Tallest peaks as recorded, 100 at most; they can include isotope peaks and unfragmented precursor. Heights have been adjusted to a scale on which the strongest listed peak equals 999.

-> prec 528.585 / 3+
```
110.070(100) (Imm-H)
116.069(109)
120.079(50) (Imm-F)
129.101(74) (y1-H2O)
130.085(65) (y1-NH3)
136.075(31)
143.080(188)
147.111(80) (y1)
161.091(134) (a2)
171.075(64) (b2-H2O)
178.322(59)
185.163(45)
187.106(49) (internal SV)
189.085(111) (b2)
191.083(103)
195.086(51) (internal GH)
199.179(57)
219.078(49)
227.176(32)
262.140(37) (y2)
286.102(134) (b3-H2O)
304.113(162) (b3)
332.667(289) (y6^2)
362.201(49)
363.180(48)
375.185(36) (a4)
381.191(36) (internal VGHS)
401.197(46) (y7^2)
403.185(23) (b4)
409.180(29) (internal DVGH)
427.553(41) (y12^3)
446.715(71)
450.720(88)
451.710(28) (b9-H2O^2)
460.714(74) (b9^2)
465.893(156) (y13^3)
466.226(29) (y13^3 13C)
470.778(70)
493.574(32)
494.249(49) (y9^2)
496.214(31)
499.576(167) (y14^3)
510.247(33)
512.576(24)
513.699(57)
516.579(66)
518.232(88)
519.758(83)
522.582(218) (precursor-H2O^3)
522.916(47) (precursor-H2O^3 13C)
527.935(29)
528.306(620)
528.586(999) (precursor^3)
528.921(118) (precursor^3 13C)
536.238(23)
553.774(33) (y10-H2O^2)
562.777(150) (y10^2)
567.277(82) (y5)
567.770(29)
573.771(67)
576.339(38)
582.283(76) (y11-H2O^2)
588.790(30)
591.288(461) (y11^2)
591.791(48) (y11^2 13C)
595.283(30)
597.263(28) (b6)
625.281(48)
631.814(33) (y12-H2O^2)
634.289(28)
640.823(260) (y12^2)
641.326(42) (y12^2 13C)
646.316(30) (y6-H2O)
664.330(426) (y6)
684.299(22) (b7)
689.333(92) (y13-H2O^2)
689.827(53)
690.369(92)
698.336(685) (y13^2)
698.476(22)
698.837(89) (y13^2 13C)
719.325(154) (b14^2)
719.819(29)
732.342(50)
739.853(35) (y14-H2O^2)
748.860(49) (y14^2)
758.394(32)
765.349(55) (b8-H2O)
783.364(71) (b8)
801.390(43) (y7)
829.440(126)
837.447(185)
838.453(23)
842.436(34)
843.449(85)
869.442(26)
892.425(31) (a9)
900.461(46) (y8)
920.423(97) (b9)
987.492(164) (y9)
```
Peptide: STDVGHSVHPGFTDK (confident, 99%)
Mods: none; Monoisotopic mass: 1582.7376 Da; Backbone bonds with an ion: 12 of 14; Residues whose order the peaks leave open: G11-T13

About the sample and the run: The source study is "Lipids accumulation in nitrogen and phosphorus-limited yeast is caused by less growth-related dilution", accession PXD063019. The study covers Yarrowia lipolytica and Rhodotorula toruloides. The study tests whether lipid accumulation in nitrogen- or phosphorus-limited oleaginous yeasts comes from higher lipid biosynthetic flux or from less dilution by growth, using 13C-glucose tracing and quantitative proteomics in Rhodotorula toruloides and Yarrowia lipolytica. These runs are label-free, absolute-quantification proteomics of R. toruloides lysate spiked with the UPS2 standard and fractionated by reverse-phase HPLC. The sample: strain: IFO0880; material: cells; method: label-free data-dependent acquisition, Orbitrap Fusion Lumos. Enzymatic digestion was performed using trypsin. Note that fragmentation was by HCD.